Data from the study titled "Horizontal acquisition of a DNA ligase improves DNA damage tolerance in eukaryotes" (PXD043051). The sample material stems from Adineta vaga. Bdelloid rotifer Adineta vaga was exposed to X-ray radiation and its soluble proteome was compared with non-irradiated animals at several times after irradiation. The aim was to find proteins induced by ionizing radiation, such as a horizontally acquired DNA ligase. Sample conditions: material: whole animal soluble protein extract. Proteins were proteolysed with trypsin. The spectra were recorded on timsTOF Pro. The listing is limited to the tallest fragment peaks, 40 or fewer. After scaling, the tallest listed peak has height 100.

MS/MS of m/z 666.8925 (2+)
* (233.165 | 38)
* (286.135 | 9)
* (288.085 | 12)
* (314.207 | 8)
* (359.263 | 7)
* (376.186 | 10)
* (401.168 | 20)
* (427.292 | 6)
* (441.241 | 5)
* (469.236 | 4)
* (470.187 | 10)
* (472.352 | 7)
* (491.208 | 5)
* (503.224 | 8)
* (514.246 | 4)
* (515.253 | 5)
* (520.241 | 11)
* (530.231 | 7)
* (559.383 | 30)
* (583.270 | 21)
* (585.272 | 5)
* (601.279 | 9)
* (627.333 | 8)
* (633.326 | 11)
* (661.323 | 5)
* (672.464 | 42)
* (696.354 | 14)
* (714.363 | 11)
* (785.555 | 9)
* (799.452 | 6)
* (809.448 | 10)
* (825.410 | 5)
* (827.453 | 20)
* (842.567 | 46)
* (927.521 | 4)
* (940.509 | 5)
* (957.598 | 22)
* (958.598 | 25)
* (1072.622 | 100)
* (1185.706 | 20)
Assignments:
233.165,a2
288.085,int(DDG)
314.207,int(LLS)
359.263,y3
376.186,b3
401.168,int(IDDG)
427.292,int(LLSL)
472.352,y4
491.208,b4
530.231,b5-H2O
559.383,y5
633.326,a6
661.323,b6
672.464,y6
785.555,y7
842.567,y8
957.598,y9
958.598,y9 isotope
1072.622,y10
1185.706,y11
Possible sequences:
#1 FIDDGLLSLLVK: tentative, 50%
#2 FIDDGLISLLVK: tentative, 50%